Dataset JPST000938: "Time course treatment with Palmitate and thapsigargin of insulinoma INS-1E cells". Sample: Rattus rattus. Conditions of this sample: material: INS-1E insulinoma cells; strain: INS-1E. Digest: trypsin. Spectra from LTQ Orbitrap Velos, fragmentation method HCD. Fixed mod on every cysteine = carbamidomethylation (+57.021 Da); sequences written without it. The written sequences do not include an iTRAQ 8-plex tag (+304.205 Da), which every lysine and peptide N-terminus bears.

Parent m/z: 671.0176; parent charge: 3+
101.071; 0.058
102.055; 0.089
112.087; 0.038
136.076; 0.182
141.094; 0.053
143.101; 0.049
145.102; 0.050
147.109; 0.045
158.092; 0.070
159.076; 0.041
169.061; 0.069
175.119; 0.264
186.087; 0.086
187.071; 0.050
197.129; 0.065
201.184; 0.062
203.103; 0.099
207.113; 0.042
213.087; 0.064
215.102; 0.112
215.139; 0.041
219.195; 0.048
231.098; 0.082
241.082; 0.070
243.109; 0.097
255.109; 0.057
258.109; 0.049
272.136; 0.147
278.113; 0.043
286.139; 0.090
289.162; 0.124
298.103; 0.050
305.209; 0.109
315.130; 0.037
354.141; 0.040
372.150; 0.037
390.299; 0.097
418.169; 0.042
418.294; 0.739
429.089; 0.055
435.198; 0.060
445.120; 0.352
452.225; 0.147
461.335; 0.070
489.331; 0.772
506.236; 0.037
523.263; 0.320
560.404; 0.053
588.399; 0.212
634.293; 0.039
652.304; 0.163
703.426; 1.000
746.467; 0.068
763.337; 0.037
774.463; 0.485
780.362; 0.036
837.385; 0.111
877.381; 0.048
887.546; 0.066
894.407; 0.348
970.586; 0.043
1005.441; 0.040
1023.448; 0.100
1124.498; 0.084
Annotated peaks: 175.119 y1; 289.162 y2; 452.225 y3; 523.263 y4; 652.304 y5; 780.362 y6; 837.385 y7; 894.407 y8; 1023.448 y9; 1124.498 y10; 418.294 b1; 489.331 b2; 588.399 b3; 703.426 b4; 774.463 b5; 887.546 b6; 158.092 y1-17; 272.136 y2-17; 435.198 y3-17; 506.236 y4-17; 634.293 y5-18; 763.337 y6-17; 877.381 y8-17; 1005.441 y9-18; 970.586 b7-18; 390.299 a1; 461.335 a2; 560.404 a3; 746.467 a5; 159.076 internal DA-28; 186.087 internal GQ; 187.071 internal DA; 197.129 internal LT-18; 203.103 internal TE-28; 213.087 internal TE-18; 215.102 internal VD; 215.139 internal LT; 231.098 internal TE; 243.109 internal GGQ; 258.109 internal QE; 278.113 internal YN; 286.139 internal AVD; 315.130 internal GQE; 372.150 internal EGGQ; 101.071 Imm-Q; 102.055 Imm-E; 112.087 Imm-R-17; 136.076 Imm-Y; 305.209 cleaved tag
Best match: LAVDALTEGGQEAYNR
Reliability: confident
Next best: none
Modified residues: only the fixed ones | Formula: C79[13C]7H139N24[15N]O30 | Error: -0.8 ppm | Intensity explained: 87% | Cleavages seen: 15 of 15 | Protein: Family with sequence similarity 83, member H (Fam83h, A0A0G2K8J4) | Stretches of unproven order: none